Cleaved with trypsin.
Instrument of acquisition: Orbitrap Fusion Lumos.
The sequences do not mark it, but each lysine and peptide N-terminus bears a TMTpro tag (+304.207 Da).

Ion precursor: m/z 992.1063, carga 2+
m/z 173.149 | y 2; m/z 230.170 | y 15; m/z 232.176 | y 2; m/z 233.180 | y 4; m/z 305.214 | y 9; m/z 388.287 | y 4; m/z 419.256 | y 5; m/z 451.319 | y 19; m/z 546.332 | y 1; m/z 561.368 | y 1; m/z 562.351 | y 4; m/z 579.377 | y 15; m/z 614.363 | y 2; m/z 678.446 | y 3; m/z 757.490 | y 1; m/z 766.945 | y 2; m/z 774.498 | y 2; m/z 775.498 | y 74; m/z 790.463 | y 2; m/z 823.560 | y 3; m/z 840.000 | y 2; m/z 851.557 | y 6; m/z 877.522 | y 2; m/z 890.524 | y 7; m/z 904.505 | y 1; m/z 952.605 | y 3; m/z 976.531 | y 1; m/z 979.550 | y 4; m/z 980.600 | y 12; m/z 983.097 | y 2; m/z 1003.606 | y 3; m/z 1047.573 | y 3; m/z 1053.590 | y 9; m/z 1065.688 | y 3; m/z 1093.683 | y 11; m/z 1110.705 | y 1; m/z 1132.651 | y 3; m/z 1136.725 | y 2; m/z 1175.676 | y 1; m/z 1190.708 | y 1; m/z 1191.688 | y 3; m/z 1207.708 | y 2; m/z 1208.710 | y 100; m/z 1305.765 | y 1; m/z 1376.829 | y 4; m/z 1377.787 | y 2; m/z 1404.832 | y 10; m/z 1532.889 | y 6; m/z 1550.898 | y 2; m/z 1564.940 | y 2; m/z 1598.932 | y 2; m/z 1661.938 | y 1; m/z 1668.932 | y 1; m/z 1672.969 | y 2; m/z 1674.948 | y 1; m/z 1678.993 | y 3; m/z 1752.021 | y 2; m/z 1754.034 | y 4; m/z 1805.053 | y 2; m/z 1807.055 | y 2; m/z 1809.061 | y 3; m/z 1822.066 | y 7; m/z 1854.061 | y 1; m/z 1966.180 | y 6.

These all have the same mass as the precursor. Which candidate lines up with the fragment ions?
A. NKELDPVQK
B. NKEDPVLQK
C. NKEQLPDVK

Best fit: A
Series b and y, matched ions: 17 for A, 11 for B and 9 for C.

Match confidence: 99%
Marked peaks: 1208.710 [b5]; 775.498 [y4]; 451.319 [y1]; 579.377 [y2]; 980.600 [b3]; 1093.683 [b4]; 1404.832 [b7]; 305.214 [intact tag]; 890.524 [y5]; 851.557 [b2]; 1532.889 [b8]; 419.256 [b1]; 562.351 [y2-NH3]; 1376.829 [a7]; 1191.688 [b5-NH3]; 1132.651 [y7]; 952.605 [a3]; 1003.606 [y6]; 1065.688 [a4]; 823.560 [a2]; 678.446 [y3]; 983.097 [p-H2O 2+]; 790.463 [internal KELD]; 1564.940 [y8]; 766.945 [b8 2+]; 1305.765 [b6]; 561.368 [y2-H2O]; 757.490 [y4-H2O]; 1190.708 [b5-H2O]